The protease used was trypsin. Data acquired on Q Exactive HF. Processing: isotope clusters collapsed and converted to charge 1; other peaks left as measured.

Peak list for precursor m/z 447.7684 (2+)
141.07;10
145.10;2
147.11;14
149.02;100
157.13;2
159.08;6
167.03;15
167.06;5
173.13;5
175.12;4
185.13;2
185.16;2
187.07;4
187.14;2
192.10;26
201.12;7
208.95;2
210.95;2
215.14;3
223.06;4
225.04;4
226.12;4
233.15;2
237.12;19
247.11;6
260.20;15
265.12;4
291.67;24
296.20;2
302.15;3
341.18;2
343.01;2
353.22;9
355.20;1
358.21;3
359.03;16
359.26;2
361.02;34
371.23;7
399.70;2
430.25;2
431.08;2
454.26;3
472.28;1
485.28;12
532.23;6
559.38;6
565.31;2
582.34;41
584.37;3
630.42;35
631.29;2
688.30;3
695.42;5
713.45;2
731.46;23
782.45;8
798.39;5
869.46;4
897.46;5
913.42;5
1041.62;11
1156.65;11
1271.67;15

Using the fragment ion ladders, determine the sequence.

The precursor sits at m/z 447.7684 with charge 2+, so the neutral mass is 893.522 Da.

For the y series, read from the C-terminus and start from water plus a proton (19.018):
y1 147.11: +128.09 = K
y2 260.20: +113.09 = L/I
y3 359.26: +99.06 = V
y5 559.38: +200.12 = tentatively L/I + S, or T + V, order unknown
y6 630.42: +71.04 = A
y7 731.46: +101.04 = T
Between the last y ion and the whole peptide (MH+): 163.07 = Y

So far the sequence reads YTA[200.12]VLK, with masses in place of the unread parts. L stands for leucine or isoleucine, which have the same mass.

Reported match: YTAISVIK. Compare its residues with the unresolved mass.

200.12 Da is IS, whose residues add up to 200.116.
The peptide's calculated mass is 893.522 Da.

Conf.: 99%
Ion assignments: 147.11: y1 | 260.20: y2 | 359.26: y3 | 559.38: y5 | 630.42: y6 | 731.46: y7 | 265.12: b2 | 215.14: y4-NH3++ | 713.45: y7-H2O | 247.11: b2-H2O | 237.12: a2 | 371.23: internal AISV